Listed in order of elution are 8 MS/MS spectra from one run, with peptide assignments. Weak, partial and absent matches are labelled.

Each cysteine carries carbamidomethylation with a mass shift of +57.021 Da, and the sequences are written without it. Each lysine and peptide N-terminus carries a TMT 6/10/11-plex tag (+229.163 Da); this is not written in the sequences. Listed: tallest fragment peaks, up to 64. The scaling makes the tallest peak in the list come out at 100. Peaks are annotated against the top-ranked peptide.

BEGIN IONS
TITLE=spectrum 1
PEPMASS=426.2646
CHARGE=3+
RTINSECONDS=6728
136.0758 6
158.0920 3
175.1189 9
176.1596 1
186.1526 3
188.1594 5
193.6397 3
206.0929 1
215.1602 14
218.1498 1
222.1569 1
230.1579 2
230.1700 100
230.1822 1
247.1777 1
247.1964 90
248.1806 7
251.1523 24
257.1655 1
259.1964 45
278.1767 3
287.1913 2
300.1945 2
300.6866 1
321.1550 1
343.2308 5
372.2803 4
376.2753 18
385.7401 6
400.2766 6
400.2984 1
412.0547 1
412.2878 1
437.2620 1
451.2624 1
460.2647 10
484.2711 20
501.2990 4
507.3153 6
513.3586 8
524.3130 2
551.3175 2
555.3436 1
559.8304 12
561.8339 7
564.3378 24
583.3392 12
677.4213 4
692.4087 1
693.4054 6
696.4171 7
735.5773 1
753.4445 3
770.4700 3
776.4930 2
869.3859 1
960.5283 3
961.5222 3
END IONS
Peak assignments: 193.6397 (b(1)^2), 230.1700 (whole tag), 251.1523 (b(2)^2), 300.6866 (b(3)^2), 376.2753 (y(1)), 385.7401 (b(5)^2), 437.2620 (y(6)-H2O^2), 451.2624 (b(6)^2), 484.2711 (b(2)-NH3), 501.2990 (b(2)), 507.3153 (y(2)), 564.3378 (y(3)), 583.3392 (b(3)-NH3), 677.4213 (y(4)), 696.4171 (b(4)-NH3), 753.4445 (b(5)-NH3), 770.4700 (b(5)), 776.4930 (y(5))
Candidate sequences:
  RDVLGMK | 0.99
Backbone bonds with an ion: 6 of 6 | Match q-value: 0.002

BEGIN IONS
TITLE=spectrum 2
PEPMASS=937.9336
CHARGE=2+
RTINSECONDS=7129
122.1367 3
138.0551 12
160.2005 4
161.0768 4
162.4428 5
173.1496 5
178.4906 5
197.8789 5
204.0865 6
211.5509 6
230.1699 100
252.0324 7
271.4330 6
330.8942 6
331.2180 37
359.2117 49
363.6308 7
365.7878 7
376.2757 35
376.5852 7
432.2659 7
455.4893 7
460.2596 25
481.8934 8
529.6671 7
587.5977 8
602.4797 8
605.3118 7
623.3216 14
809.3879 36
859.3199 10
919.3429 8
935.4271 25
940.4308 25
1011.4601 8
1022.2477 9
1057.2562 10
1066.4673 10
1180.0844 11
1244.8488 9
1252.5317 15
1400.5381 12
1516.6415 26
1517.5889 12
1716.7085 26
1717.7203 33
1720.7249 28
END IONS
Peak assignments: 230.1699 (whole tag), 331.2180 (a(1)), 359.2117 (b(1)), 376.2757 (y(1)), 432.2659 (a(2)), 460.2596 (b(2)), 605.3118 (b(3)-H2O), 623.3216 (b(3)), 809.3879 (b(5)), 935.4271 (y(6)), 940.4308 (b(6)), 1011.4601 (b(7)), 1066.4673 (y(7)), 1252.5317 (y(9)), 1516.6415 (y(11))
Candidate sequences:
  ETYGEMAD[-18.0106]CCAK | 0.85
  other | 0.15
Backbone bonds with an ion: 7 of 11 | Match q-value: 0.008

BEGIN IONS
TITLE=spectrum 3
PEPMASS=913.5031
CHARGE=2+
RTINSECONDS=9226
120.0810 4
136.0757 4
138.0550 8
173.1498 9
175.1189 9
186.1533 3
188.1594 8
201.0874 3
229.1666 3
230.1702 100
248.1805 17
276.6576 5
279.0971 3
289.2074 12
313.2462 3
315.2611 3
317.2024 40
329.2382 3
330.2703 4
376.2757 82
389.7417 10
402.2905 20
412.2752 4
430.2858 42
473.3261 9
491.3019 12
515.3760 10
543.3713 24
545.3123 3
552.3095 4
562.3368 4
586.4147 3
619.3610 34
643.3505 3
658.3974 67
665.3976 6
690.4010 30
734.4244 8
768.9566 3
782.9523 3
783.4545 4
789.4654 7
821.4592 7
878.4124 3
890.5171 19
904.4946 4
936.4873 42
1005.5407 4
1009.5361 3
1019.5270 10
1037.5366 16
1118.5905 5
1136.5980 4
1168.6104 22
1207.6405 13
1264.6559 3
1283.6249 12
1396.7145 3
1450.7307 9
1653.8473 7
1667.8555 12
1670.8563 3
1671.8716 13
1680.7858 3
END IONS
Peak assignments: 136.0757 (immonium Y), 230.1702 (whole tag), 279.0971 (int(DY)), 289.2074 (a(1)), 317.2024 (b(1)), 376.2757 (y(1)), 402.2905 (a(2)), 412.2752 (b(2)-H2O), 430.2858 (b(2)), 491.3019 (y(2)), 515.3760 (a(3)), 543.3713 (b(3)), 545.3123 (y(3)-NH3), 562.3368 (y(3)), 619.3610 (y(4)), 658.3974 (b(4)), 690.4010 (y(5)), 789.4654 (y(6)), 821.4592 (b(5)), 890.5171 (y(7)), 904.4946 (p-H2O^2), 936.4873 (b(6)), 1005.5407 (y(8)), 1009.5361 (a(7)), 1019.5270 (b(7)-H2O), 1037.5366 (b(7)), 1118.5905 (b(8)-H2O), 1136.5980 (b(8)), 1168.6104 (y(9)), 1207.6405 (b(9)), 1264.6559 (b(10)), 1283.6249 (y(10)), 1396.7145 (y(11)), 1450.7307 (b(12))
Candidate sequences:
  SLLDYDTVAGADK | 0.99
Backbone bonds with an ion: 12 of 12 | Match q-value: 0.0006

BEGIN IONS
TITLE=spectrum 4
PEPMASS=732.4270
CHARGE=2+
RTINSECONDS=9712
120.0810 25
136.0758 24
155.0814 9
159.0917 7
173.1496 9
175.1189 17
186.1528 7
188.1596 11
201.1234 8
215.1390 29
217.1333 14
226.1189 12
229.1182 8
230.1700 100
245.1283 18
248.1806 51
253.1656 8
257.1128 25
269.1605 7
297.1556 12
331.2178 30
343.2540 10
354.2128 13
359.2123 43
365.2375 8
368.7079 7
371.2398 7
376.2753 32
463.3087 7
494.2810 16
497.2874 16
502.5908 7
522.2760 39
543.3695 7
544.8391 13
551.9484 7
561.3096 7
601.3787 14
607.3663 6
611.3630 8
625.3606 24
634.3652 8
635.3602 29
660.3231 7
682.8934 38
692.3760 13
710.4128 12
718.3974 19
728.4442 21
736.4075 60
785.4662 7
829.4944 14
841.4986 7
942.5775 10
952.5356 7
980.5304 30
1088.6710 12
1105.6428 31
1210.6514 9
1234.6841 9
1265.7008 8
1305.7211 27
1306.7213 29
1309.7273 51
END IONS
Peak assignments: 120.0810 (immonium F), 136.0758 (immonium Y), 215.1390 (y(2)), 230.1700 (whole tag), 331.2178 (a(1)), 354.2128 (y(3)-NH3), 359.2123 (b(1)), 371.2398 (y(3)), 494.2810 (a(2)), 522.2760 (b(2)), 607.3663 (a(3)), 611.3630 (int(PFIRP)), 625.3606 (b(8)^2), 635.3602 (b(3)), 718.3974 (b(4)-H2O), 728.4442 (y(6)), 736.4075 (b(4)), 829.4944 (y(7)), 942.5775 (y(8)), 952.5356 (a(6)), 980.5304 (b(6)), 1105.6428 (y(9))
Candidate sequences:
  EYITPFIRPV | 0.99
Backbone bonds with an ion: 7 of 9 | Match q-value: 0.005

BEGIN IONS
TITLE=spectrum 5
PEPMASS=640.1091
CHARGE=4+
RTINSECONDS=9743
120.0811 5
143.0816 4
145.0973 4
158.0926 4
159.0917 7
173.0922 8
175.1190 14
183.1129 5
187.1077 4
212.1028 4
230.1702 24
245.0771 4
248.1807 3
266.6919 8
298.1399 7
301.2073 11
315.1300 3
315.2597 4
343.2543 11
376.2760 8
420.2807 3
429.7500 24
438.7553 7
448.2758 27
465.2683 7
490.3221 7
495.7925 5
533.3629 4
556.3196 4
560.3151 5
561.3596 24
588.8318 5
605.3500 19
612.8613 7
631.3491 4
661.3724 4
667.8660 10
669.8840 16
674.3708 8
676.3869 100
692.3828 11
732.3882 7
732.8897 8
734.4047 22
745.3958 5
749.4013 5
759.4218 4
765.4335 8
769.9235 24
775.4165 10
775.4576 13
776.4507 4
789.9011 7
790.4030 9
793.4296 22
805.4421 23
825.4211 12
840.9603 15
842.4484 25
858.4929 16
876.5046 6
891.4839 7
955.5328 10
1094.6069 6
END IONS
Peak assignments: 120.0811 (immonium F), 143.0816 (int(AA)), 145.0973 (int(TA-CO)), 158.0926 (y(1)-NH3), 173.0922 (int(TA)), 175.1190 (y(1)), 212.1028 (int(PN)), 230.1702 (whole tag), 301.2073 (b(1)), 315.1300 (int(AEN)), 420.2807 (a(2)), 448.2758 (b(2)), 533.3629 (a(3)), 556.3196 (y(10)^2), 560.3151 (y(5)), 561.3596 (b(3)), 612.8613 (y(11)^2), 631.3491 (y(6)), 661.3724 (y(12)-NH3^2), 669.8840 (y(12)^2), 676.3869 (b(4)), 734.4047 (y(13)^2), 745.3958 (y(7)), 769.9235 (y(14)^2), 775.4576 (b(5)), 805.4421 (y(15)^2), 825.4211 (y(8)-NH3), 840.9603 (y(16)^2), 842.4484 (y(8)), 858.4929 (b(6)-H2O), 876.5046 (b(6)), 891.4839 (y(17)^2), 955.5328 (y(9)), 1094.6069 (y(10)-NH3)
Candidate sequences:
  AFIDVTAAAENIRLPNAGTQVR picked at isotope +1 | 0.99
Backbone bonds with an ion: 18 of 21 | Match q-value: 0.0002

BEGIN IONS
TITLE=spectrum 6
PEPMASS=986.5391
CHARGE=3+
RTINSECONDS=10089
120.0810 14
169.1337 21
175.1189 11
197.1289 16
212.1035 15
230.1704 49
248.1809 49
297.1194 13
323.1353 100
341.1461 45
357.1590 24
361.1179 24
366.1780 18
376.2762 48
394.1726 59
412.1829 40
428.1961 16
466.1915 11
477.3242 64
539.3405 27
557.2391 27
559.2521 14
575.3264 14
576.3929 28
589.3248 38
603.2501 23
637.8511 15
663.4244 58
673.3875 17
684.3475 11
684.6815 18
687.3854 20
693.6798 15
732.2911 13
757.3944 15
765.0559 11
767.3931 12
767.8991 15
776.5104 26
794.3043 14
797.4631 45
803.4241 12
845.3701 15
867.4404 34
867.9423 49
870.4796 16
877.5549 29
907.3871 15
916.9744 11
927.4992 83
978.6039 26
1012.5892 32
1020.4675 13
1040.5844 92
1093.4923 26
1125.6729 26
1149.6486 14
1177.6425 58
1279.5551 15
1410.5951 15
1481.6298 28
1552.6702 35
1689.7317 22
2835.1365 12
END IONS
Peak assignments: 120.0810 (immonium F), 230.1704 (whole tag), 357.1590 (int(PVC)), 361.1179 (int(CAE)), 376.2762 (y(1)), 428.1961 (int(PVCA)), 477.3242 (y(2)), 557.2391 (int(PVCAE)), 576.3929 (y(3)), 589.3248 (b(9)^2), 637.8511 (b(10)^2), 663.4244 (y(4)), 687.3854 (b(11)^2), 757.3944 (b(5)), 776.5104 (y(5)), 867.4404 (b(14)^2), 867.9423 (b(14)^2 isotope), 870.4796 (b(6)), 877.5549 (y(6)), 916.9744 (b(15)^2), 927.4992 (b(7)), 978.6039 (y(7)), 1012.5892 (a(8)), 1040.5844 (b(8)), 1125.6729 (y(8)), 1149.6486 (a(9)), 1177.6425 (b(9))
Candidate sequences:
  Q[-17.0265]LDSTIGIHPVCAEVFTTLSVTK | 0.70
  other | 0.30

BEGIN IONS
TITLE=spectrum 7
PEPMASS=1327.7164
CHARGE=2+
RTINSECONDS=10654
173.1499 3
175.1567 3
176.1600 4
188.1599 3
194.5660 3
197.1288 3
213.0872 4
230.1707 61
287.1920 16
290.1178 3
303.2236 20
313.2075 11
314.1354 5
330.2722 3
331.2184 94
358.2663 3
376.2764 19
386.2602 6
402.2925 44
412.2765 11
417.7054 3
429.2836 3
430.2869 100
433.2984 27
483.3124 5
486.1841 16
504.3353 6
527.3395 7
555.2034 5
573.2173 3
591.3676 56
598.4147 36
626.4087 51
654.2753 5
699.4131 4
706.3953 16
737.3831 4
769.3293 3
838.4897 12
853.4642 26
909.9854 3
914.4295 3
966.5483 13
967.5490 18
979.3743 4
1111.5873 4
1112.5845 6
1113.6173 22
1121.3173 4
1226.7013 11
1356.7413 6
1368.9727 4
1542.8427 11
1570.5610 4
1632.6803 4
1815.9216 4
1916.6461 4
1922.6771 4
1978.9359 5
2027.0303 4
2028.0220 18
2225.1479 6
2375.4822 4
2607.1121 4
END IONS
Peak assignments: 197.1288 (int(VP)), 213.0872 (int(PD)), 230.1707 (whole tag), 303.2236 (a(1)), 314.1354 (int(PDT)), 331.2184 (b(1)), 358.2663 (y(1)-H2O), 376.2764 (y(1)), 402.2925 (a(2)), 412.2765 (b(2)-H2O), 430.2869 (b(2)), 433.2984 (y(2)), 486.1841 (int(PDTGD)), 504.3353 (y(3)), 527.3395 (b(3)), 573.2173 (int(PDTGDS)), 591.3676 (y(4)), 598.4147 (a(4)), 626.4087 (b(4)), 706.3953 (y(5)), 838.4897 (b(6)), 853.4642 (y(6)), 966.5483 (y(7)), 967.5490 (y(7) isotope), 1111.5873 (b(9)), 1112.5845 (b(9) isotope), 1113.6173 (y(8)), 1226.7013 (y(9)), 2027.0303 (y(17)), 2028.0220 (y(17) isotope)
Candidate sequences:
  TVPVPDTGDSVELFIFDSAGK picked at isotope +2 | 0.99
Backbone bonds with an ion: 15 of 20 | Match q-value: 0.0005

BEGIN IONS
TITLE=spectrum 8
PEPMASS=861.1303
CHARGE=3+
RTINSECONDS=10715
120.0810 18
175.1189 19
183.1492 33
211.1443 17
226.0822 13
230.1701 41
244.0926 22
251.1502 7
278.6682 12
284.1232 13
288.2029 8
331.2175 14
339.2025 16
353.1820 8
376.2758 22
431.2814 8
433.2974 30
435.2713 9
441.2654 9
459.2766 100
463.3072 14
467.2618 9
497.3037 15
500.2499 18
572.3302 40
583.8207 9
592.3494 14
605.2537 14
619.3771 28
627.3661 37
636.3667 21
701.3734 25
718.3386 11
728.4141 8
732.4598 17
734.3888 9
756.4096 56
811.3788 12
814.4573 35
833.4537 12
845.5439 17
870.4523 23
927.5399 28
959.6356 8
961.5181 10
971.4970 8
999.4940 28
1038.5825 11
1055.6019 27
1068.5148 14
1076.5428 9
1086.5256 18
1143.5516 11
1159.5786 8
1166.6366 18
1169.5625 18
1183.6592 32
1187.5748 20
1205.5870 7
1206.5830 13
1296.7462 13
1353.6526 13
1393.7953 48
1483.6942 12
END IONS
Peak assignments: 120.0810 (immonium F), 175.1189 (y(1)), 183.1492 (int(PI-CO)), 211.1443 (int(PI)), 226.0822 (int(EN-H2O)), 230.1701 (whole tag), 244.0926 (int(EN)), 288.2029 (y(2)), 331.2175 (b(1)), 339.2025 (int(PIQ)), 431.2814 (a(2)), 435.2713 (y(3)), 441.2654 (b(2)-H2O), 459.2766 (b(2)), 467.2618 (int(PIQQ)), 572.3302 (y(4)), 583.8207 (y(9)-NH3^2), 627.3661 (b(4)), 701.3734 (y(5)), 728.4141 (a(5)), 756.4096 (b(5)), 814.4573 (y(6)), 870.4523 (b(6)), 927.5399 (y(7)), 971.4970 (a(7)), 999.4940 (b(7)), 1038.5825 (y(8)-NH3), 1055.6019 (y(8)), 1068.5148 (b(8)-H2O), 1086.5256 (b(8)), 1159.5786 (a(9)), 1166.6366 (y(9)-NH3), 1169.5625 (b(9)-H2O), 1183.6592 (y(9)), 1187.5748 (b(9)), 1296.7462 (y(10)), 1393.7953 (y(11))
Candidate sequences:
  TQPAENESTPIQQLLEHFLR picked at isotope +1 | 0.99
Backbone bonds with an ion: 18 of 19 | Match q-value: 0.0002

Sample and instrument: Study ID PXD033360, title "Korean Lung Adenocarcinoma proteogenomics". Origin (species): Homo sapiens. The sample: material: lung tissue; clinical group: never-smoker lung adenocarcinoma without EGFR or ALK alteration; extract: tryptic peptides, high-pH reversed-phase fraction, global proteome; fraction: 15. Protease: trypsin. Instrument: Q Exactive (fragmentation by HCD).